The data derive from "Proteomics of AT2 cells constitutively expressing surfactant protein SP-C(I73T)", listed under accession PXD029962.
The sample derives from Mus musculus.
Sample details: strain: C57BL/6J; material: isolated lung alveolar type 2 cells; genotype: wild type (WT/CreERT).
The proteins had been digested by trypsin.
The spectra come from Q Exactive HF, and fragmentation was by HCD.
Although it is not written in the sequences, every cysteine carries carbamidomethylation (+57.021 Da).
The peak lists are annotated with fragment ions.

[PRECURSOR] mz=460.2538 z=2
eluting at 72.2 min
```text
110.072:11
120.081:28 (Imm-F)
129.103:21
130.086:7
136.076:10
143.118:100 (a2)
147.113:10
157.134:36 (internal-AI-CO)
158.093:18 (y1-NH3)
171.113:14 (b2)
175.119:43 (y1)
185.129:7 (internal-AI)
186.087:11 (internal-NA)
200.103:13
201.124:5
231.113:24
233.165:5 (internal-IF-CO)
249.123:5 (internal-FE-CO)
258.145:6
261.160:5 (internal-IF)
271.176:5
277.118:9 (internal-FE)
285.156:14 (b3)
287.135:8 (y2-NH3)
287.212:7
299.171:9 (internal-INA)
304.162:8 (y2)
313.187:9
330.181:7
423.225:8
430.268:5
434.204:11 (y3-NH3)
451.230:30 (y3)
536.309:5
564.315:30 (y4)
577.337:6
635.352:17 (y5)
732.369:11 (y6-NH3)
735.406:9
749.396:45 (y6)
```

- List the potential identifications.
  GINAIFER (prob. 0.99)